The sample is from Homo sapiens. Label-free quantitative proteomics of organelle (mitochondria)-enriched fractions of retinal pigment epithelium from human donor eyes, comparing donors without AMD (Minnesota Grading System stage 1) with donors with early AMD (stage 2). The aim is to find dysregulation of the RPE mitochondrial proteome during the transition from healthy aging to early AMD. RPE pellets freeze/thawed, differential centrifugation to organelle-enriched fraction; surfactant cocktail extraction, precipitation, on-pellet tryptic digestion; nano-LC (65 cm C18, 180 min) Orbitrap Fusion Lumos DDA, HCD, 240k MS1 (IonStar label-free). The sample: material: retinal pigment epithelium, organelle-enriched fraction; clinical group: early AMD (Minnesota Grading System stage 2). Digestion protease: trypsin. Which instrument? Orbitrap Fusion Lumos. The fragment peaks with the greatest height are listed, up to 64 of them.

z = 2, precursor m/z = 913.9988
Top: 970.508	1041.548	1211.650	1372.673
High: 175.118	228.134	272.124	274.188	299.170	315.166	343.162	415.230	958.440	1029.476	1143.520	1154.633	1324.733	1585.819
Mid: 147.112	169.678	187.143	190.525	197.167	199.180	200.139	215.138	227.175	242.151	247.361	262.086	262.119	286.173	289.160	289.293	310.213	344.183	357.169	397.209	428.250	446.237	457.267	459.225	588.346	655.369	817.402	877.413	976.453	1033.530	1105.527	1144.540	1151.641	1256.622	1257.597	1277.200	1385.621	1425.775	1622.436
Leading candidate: KIC(+57.02)TIGIAPWGVIENR, very strong, 99%
Modified residues: carbamidomethylation on C3
Chemical formula: C82H135N23O22S
Theoretical neutral mass: 1825.9873 Da
Mass error: -2.3 ppm
Backbone bonds with an ion: 9 of 15
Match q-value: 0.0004
Protein: Transient receptor potential cation channel subfamily M member 7 (TRPM7, Q96QT4)
Location: 198-213
Species: Homo sapiens
Observed mass: 1825.983 Da
Residues the ladder does not order: K1-I2, P9-E14
Assignments: y1 at 175.118; internal GIA at 242.151; y2 at 289.160; y8 at 970.508; y9 at 1041.548; y10 at 1154.633; y11 at 1211.650; y12 at 1324.733; y13 at 1425.775; y14 at 1585.819